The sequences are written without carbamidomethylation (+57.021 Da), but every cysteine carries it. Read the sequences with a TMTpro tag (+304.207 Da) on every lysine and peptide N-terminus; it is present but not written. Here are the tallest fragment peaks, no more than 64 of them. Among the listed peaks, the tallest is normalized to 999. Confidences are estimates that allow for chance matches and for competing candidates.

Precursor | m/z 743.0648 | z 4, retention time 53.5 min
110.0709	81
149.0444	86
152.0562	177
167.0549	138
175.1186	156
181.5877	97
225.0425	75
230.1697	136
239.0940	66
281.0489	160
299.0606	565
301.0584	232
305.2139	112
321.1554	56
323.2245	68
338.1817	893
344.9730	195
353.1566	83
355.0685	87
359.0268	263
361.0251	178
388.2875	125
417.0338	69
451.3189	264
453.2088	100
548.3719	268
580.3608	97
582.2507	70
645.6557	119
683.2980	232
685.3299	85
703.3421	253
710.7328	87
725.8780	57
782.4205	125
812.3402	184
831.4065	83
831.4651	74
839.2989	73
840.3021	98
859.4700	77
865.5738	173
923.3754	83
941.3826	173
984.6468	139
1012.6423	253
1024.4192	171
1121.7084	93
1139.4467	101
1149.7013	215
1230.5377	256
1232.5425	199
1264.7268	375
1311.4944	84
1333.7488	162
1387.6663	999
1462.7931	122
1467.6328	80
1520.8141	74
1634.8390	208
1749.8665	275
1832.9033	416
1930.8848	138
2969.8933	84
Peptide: QKFHDS[+79.9663]EGDDT[+79.9663]EETEDYR (prob. 0.99)
Mods: phosphorylation on S6 and phosphorylation on T11; Elemental formula: C106[13C]14H181N27[15N]4O52P2; Calculated monoisotopic mass: 2968.2298 Da; Precursor mass error: +0.1 ppm; Explained intensity: 41%; Cleavages seen: 11 of 17; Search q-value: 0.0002; From protein: Bcl-2-associated transcription factor 1 (Bclaf1, Q8K019); Position in protein: 390-407; Species: Mus musculus; Order taken from the database: Q1-K2, S6-T11
Annotation: 110.0709 is Imm-H, 175.1186 is y1, 305.2139 is intact tag, 321.1554 is y2-NH3, 338.1817 is y2, 453.2088 is y3, 582.2507 is y4, 683.2980 is y5, 812.3402 is y6, 865.5738 is b2, 923.3754 is y7-H2O, 941.3826 is y7, 984.6468 is a3, 1012.6423 is b3, 1024.4192 is y8-H3PO4, 1121.7084 is a4, 1139.4467 is y9-H3PO4, 1149.7013 is b4, 1264.7268 is b5, 1311.4944 is y11-H3PO4, 1333.7488 is b6-H3PO4, 1462.7931 is b7-H3PO4, 1634.8390 is b9-H3PO4, 1749.8665 is b10-H3PO4, 1930.8848 is b11-H3PO4

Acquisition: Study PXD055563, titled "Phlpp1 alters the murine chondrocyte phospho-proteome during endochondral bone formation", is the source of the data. The sample was prepared from Mus musculus. The sample: material: chondrocytes; extract: phosphopeptide enriched (Fe-NTA); fraction: 03. Enzymatic digestion was performed using trypsin. Mass spectrometer: Orbitrap Fusion Lumos.